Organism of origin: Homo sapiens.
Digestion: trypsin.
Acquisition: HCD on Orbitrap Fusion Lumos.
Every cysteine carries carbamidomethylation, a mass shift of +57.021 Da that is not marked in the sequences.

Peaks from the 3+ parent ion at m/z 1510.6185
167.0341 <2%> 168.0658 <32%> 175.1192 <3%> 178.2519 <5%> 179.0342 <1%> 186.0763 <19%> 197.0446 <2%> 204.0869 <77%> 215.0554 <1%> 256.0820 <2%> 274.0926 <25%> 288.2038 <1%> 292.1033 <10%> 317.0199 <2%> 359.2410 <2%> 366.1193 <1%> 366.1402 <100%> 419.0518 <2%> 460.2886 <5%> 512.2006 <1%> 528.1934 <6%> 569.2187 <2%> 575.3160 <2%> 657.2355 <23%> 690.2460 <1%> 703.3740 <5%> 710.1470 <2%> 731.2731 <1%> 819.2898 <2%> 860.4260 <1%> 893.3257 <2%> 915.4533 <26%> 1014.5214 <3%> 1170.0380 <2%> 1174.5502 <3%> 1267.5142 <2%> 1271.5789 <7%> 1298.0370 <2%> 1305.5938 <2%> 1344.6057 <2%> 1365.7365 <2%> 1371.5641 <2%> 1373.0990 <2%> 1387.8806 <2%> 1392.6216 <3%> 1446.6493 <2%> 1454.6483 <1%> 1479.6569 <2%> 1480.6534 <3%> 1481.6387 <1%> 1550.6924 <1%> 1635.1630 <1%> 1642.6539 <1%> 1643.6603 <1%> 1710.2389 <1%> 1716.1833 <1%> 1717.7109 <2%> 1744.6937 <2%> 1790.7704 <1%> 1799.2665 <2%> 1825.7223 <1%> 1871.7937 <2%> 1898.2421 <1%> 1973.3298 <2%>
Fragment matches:
mz,ion
175.1192,y1 +R
288.2038,y2 +I
359.2410,y3 +A
460.2886,y4 +T
575.3160,y5 +D
703.3740,y6 +Q
915.4533,y8 +PD
1014.5214,y9 +V
1174.5502,y10 +C
1305.5938,y11 +M
1392.6216,y12 +S
1479.6569,y13 +S
1550.6924,y14 +A
860.4260,b8
168.0658,HexNAc-2H2O oxonium
186.0763,HexNAc-H2O oxonium
204.0869,HexNAc oxonium
274.0926,NeuAc-H2O oxonium
292.1033,NeuAc oxonium
366.1402,HexHexNAc oxonium
512.2006,HexHexNAcFuc oxonium
528.1934,Hex2HexNAc oxonium
657.2355,HexHexNAcNeuAc oxonium
1170.0380,Y0 2+
1271.5789,Y1 2+
1344.6057,Y1+Fuc 2+
1480.6534,y13 isotope
Call: GLTFQQN(HexNAc4Hex4Fuc1NeuAc2)ASSMCVPDQDTAIR via the M+2 peak
Reliability: 90%
PTMs: an N-glycan of composition HexNAc4Hex4Fuc1NeuAc2 on N7; Molecular formula: C180H291N35O95S2; Calculated monoisotopic mass: 4526.8457 Da; Intensity explained: 85%; Bond coverage: 13 of 20; Stretches of unproven order: G1-N7, P14-D15